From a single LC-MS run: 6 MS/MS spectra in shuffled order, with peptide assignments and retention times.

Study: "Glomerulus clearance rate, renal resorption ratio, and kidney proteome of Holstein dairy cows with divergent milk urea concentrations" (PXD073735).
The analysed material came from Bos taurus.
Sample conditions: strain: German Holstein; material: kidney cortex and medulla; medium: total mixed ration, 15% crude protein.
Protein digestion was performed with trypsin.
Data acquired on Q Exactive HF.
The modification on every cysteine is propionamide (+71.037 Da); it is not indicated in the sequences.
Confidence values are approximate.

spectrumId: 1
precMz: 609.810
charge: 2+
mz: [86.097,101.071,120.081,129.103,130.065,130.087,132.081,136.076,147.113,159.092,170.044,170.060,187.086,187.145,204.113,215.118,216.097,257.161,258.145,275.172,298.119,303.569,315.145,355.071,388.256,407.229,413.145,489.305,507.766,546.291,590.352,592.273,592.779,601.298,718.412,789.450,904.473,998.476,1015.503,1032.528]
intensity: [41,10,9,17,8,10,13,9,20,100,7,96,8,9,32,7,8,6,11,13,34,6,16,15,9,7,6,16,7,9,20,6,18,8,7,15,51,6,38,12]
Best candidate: WQDAQTTLQK, high, 99%
What each peak is: W immonium at 159.092, y8 at 904.473, L/I immonium at 86.097, y9-NH3 at 1015.503, b2-NH3 at 298.119, y5 at 590.352, y1 at 147.113, y1-H2O at 129.103, y4 at 489.305, b2 at 315.145, y7 at 789.450, y2 at 275.172, y9 at 1032.528, y2-NH3 at 258.145, y1-NH3 at 130.087, Q immonium at 101.071, y3 at 388.256, prec-NH3²⁺ at 601.298, y9-H2O²⁺ at 507.766, y6 at 718.412, b3-NH3 at 413.145, y2-H2O at 257.161
tR = 27.3 min

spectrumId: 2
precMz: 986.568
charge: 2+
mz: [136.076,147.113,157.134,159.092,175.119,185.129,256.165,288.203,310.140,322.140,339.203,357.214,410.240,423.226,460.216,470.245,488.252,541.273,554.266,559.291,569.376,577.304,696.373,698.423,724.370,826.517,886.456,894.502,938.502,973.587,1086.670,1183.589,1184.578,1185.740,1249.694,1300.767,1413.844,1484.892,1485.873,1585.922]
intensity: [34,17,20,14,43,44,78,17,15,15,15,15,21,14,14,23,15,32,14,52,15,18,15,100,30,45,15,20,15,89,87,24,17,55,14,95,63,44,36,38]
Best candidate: ALAMTALDVIFKPELLAR, high, 99%
What each peak is: y6 at 698.423, y11 at 1300.767, y8 at 973.587, y9 at 1086.670, b3 at 256.165, y12 at 1413.844, y10 at 1185.740, b6 at 559.291, y7 at 826.517, y13 at 1484.892, b2 at 185.129, y1 at 175.119, y14 at 1585.922, b6-H2O at 541.273, b5-H2O at 470.245, y16²⁺ at 894.502, a2 at 157.134, b5 at 488.252
tR = 80.7 min

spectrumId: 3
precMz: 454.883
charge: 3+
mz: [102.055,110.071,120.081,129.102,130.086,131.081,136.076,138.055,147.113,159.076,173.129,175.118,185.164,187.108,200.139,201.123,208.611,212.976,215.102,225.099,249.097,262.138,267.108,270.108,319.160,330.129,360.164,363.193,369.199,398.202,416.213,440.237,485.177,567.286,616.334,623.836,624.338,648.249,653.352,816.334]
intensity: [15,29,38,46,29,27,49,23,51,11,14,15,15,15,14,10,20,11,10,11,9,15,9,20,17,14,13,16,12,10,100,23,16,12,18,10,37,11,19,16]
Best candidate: AM(+15.99)EHYVSLPGDK, high, 99%
What each peak is: y4 at 416.213, y1 at 147.113, Y immonium at 136.076, y1-H2O at 129.102, H immonium at 110.071, y1-NH3 at 130.086, y4²⁺ at 208.611, PGD internal at 270.108, y6 at 616.334, y3 at 319.160, b4 at 485.177, b7-H2O at 816.334, y2 at 262.138, E immonium at 102.055, VS internal at 187.108, SL-CO internal at 173.129, b5 at 648.249, y4-H2O at 398.202, SL internal at 201.123, EH-H2O internal at 249.097, EH internal at 267.108
tR = 30.9 min

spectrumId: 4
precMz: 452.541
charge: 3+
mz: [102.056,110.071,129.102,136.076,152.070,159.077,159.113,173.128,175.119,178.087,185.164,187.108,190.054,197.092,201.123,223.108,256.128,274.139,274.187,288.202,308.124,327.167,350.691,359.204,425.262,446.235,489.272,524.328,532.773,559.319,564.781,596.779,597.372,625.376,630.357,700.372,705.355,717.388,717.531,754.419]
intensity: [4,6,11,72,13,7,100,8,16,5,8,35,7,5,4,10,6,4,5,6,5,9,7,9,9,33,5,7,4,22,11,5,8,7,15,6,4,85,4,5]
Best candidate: YSGM(+15.99)M(+15.99)ETVHIR, high, 99%
What each peak is: Y immonium at 136.076, y1 at 175.119, a2 at 223.108, y3 at 425.262, y4 at 524.328, y5 at 625.376, y2 at 288.202, H immonium at 110.071, y10²⁺ at 596.779, y6 at 754.419, b3 at 308.124, E immonium at 102.056
Probably co-isolated: SVSALSPSR/2 at m/z 452.25, with b2 at 187.108, b3 at 274.139, y3 at 359.204, y4 at 446.235, y5 at 559.319, y6 at 630.357, y7 at 717.388
tR = 20.1 min

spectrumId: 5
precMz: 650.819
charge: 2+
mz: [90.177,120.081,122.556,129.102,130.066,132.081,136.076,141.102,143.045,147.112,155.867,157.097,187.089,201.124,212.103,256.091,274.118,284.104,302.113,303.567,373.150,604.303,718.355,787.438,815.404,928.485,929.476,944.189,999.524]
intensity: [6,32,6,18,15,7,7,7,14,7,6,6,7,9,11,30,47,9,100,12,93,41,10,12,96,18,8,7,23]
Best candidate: DWALPNPSWSK, high, 99%
What each peak is: b2 at 302.113, y7 at 815.404, b3 at 373.150, a2 at 274.118, y5 at 604.303, y9 at 999.524, y1-H2O at 129.102, y8 at 928.485, PN internal at 212.103, y6 at 718.355, b2-H2O at 284.104, y1 at 147.112
tR = 65.3 min

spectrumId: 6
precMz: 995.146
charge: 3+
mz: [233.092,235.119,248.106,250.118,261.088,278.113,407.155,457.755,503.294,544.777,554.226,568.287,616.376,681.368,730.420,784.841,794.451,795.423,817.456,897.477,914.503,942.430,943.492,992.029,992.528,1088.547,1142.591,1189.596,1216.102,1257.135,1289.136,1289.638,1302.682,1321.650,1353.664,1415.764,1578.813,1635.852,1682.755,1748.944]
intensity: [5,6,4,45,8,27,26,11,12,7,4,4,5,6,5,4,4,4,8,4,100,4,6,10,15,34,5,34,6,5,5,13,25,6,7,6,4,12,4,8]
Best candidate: NYEFM(+15.99)WNPHLGYILTCPSNLGTGLR, high, 99%
What each peak is: y9 at 914.503, a2 at 250.118, y11 at 1189.596, y10 at 1088.547, b2 at 278.113, b3 at 407.155, y12 at 1302.682, y18²⁺ M+1 at 992.528, y22²⁺ M+1 at 1289.638, y5 at 503.294, y15 at 1635.852, y9²⁺ at 457.755, y18²⁺ at 992.029, y8 at 817.456, b2-NH3 at 261.088, y16 at 1748.944, y10²⁺ at 544.777, y23²⁺ at 1353.664, PH internal at 235.119, PHLGYI internal at 681.368, y13 at 1415.764, y17²⁺ at 943.492, y7 at 730.420, y22²⁺ at 1289.136, y6 at 616.376, y22-CH4SO²⁺ at 1257.135, b4 at 554.226, y14 at 1578.813, b12²⁺ at 784.841, y9-NH3 at 897.477, PHLGY internal at 568.287
tR = 75.0 min